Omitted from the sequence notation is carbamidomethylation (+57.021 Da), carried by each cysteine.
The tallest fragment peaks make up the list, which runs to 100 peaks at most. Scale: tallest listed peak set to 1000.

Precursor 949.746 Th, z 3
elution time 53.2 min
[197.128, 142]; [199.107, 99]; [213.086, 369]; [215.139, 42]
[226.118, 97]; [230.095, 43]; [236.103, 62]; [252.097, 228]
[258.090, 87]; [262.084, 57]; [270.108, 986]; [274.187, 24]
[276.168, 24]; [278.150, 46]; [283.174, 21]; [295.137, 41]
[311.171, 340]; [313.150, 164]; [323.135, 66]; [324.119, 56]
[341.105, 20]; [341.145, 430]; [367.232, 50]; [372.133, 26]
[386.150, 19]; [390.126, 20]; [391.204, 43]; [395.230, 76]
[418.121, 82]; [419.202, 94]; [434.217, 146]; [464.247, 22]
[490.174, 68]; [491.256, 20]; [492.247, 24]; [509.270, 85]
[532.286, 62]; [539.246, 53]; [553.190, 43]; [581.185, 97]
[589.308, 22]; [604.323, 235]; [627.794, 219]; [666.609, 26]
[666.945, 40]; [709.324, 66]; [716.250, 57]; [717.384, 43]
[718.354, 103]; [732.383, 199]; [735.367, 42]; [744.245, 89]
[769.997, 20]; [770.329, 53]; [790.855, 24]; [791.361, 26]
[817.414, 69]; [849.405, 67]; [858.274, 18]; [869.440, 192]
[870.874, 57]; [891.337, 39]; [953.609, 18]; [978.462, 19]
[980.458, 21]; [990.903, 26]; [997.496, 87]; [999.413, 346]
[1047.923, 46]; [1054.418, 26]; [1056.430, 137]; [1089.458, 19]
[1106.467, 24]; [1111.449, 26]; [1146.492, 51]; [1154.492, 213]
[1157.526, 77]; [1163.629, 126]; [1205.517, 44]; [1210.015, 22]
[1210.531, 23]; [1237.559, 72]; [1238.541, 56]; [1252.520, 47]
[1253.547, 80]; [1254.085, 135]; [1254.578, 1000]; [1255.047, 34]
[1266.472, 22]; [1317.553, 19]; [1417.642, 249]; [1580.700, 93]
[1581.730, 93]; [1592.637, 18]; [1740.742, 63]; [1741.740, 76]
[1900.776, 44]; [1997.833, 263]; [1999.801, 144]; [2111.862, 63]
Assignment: DPGAPTPVNPCCYYPCQHQGICVR picked at isotope +1 - 0.90
Modified residues: only the fixed ones | Molecular formula: C120H180N36O37S4 | Share of listed intensity explained: 78% | Organism: Homo sapiens | Observed mass: 2846.216 Da (M+1 peak) | Stretches of unproven order: D1-P2, P5-T6, P7-V8, G20-I21, V23-R24
Annotated peaks:
197.128	int PV
199.107	int PT
213.086	b2
226.118	int PGA
230.095	int PC-CO
252.097	b3-H2O
258.090	int PC
270.108	b3
274.187	y2
311.171	int PVN
313.150	a4
323.135	b4-H2O
341.145	b4
372.133	int NPC
386.150	int PCQ
395.230	int PTPV
418.121	int PCC
434.217	y3
509.270	int PTPVN
539.246	b6
581.185	int PCCY
604.323	y5
627.794	y10^2
709.324	y11^2
732.383	y6
735.367	b8
744.245	int PCCYY
790.855	y12^2
791.361	y12^2 M+1
849.405	b9
869.440	y7
870.874	y13^2
990.903	y15-NH3^2
997.496	y8
999.413	y15^2
1047.923	y16-NH3^2
1056.430	y16^2
1089.458	b11-NH3
1154.492	y18^2
1157.526	y9
1237.559	y10-NH3
1253.547	y20^2
1254.578	y10
1417.642	y11
1580.700	y12
1592.637	b14
1740.742	y13
1741.740	y13 M+1
1900.776	y14
1997.833	y15
2111.862	y16

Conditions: Source species: Homo sapiens. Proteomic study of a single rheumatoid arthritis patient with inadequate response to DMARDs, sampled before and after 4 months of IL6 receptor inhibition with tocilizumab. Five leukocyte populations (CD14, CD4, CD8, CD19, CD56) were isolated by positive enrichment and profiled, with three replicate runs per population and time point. Note that fragmentation was by HCD.